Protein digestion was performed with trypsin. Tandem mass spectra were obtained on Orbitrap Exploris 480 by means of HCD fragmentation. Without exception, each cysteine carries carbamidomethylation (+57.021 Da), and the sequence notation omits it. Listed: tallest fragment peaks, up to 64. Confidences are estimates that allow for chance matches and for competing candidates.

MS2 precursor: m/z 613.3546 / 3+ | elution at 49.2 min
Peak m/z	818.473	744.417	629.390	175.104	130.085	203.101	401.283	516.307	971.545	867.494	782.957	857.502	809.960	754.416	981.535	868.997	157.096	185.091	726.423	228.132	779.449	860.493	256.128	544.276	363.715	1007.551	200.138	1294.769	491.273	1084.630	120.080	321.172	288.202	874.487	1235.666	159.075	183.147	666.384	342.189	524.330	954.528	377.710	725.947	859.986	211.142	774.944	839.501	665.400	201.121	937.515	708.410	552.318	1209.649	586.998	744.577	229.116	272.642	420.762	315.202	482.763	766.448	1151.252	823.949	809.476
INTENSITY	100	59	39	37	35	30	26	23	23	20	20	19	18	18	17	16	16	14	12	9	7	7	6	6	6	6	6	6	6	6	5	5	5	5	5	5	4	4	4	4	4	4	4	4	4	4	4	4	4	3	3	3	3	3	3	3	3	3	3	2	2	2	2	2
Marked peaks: y2 +LR = 288.20, y3 +L = 401.28, y4 +D = 516.31, y5 +L = 629.39, y5++ = 315.20, y6 +D = 744.42, y7 +L = 857.50, y8 +N = 971.55, y9 +L = 1084.63, y11 +PI = 1294.77, y12++ +R = 725.95, y13++ +N = 782.96, y14++ +A = 818.47, y15++ +T = 869.00, b2 +TT = 203.10, b5 +ANR = 544.28, b5++ = 272.64, b6++ +P = 321.17, b7 +I = 754.42, b7++ = 377.71, b8 +L = 867.49, b9 +N = 981.54, b9++ = 491.27, b11 +LD = 1209.65, y6-H2O++ = 363.72, y7-H2O = 839.50, y8-NH3 = 954.53, y14-H2O++ = 809.48, y14-NH3++ = 809.96, y15-H2O++ = 859.99, y15-NH3++ = 860.49, b2-H2O = 185.09, b3-H2O = 256.13, b9-NH3++ = 482.76, b15-NH3++ = 823.95, a2 = 175.10, a7 = 726.42, PI-CO internal = 183.15, LN-CO internal = 200.14, LD-CO internal = 201.12, PI internal = 211.14, LN internal = 228.13, LD internal = 229.12
Candidate: TTANRPILNLDLDLLR
Match probability: 99%
Modifications: none; Precursor error: -0.1 ppm; Share of listed intensity explained: 83%; Cleavages seen: 14 of 15; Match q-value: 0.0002; Precursor neutral mass: 1837.042 Da; Order taken from the database: L15-R16